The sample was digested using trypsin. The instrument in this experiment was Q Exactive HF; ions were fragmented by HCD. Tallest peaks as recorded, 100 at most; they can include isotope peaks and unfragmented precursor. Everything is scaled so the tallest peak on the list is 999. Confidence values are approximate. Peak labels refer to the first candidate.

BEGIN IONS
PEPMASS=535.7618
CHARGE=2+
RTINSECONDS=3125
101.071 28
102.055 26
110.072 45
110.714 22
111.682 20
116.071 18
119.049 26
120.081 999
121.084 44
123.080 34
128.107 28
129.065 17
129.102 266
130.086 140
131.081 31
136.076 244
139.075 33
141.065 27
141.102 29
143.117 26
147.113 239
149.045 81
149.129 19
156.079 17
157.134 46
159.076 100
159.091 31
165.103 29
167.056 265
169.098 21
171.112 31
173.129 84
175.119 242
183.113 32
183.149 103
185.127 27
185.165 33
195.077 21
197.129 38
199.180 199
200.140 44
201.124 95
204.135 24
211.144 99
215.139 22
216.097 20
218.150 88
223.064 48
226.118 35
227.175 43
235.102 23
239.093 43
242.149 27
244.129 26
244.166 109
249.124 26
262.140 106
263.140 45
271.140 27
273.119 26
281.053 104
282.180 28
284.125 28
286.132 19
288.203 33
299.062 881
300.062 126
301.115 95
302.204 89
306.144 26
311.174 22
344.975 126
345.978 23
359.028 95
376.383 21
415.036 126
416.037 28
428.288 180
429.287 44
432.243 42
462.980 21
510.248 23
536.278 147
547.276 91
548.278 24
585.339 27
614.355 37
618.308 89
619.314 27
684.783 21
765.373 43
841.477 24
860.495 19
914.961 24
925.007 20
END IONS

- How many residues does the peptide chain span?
  A total of 10 residues.

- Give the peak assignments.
  147.113 [y1 +K], 262.140 [y2 +D], 432.243 [y4 +GI], 547.276 [y5 +D], 618.308 [y6 +A], 765.373 [y7 +F], 159.076 [b2 +TG], 306.144 [b3 +F], 129.102 [y1-H2O], 130.086 [y1-NH3], 244.129 [y2-H2O], 141.065 [b2-H2O], 131.081 [a2], 120.081 [immonium F], 121.084 [immonium F isotope], 548.278 [y5 isotope], 619.314 [y6 isotope]

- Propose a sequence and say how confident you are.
  1. TGFFADGIDK (99%)

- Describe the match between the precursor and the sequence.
  Error in ppm: +1.0 (calculated m/z 535.7613).

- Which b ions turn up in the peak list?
  b2 and b3.